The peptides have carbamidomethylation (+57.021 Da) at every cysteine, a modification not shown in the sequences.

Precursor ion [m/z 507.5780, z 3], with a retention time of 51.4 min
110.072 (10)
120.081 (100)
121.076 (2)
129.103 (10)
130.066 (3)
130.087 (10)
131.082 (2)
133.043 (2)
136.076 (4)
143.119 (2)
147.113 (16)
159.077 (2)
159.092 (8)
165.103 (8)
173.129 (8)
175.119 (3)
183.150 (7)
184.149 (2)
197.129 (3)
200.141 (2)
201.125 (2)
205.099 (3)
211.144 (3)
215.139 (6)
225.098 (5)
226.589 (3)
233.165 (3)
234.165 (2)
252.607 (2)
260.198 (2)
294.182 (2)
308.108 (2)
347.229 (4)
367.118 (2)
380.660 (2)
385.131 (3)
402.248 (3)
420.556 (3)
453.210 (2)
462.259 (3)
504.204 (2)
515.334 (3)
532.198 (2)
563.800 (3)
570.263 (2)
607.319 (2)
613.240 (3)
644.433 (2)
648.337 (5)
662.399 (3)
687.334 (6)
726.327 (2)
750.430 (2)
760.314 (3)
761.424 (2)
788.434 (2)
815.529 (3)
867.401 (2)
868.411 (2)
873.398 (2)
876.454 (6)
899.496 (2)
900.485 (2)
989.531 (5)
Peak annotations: y1 at 147.113, y2 at 260.198, y3 at 347.229, y4 at 462.259, y5 at 648.337, y6 at 761.424, y7 at 876.454, y8 at 989.531, y9++ at 563.800, y10++ at 607.319, y11++ at 687.334, b2 at 308.108, b4 at 532.198, b6 at 760.314, b6++ at 380.660, b7 at 873.398, y1-H2O at 129.103, y1-NH3 at 130.087, a4 at 504.204, int(SI-CO) at 173.129, int(SI) at 201.125, int(SH) at 225.098, int(CSH-H2O) at 367.118, int(CSH) at 385.131, int(SHLD) at 453.210, immonium H at 110.072, immonium F at 120.081, immonium C(cam) at 133.043, immonium W at 159.092
Suggested sequence: FCSHLDLWDSIK
Confidence: near certain
Close rivals: n/a
Modifications: only the fixed ones; Elemental formula: C69H101N17O20S; Theoretical neutral mass: 1519.7129 Da; Bond coverage: 11 of 11; Stretches of unproven order: none

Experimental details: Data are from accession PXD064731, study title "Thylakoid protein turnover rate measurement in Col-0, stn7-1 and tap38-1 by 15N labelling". Sample origin: Arabidopsis thaliana. The study asks how state transitions affect thylakoid protein turnover in Arabidopsis. In vivo 15N labelling was used to measure turnover rates in wild type Col-0 and in stn7-1 and tap38-1 knockout mutants, which are locked in State I and State II respectively. Only two wild-type runs, at labelling time points T0 and T1, are present here. Experimental condition: strain: Col-0; genotype: wild type; treatment: 15N metabolic labelling. Digestion enzyme: trypsin. Which instrument and fragmentation? Orbitrap Exploris 240 and HCD.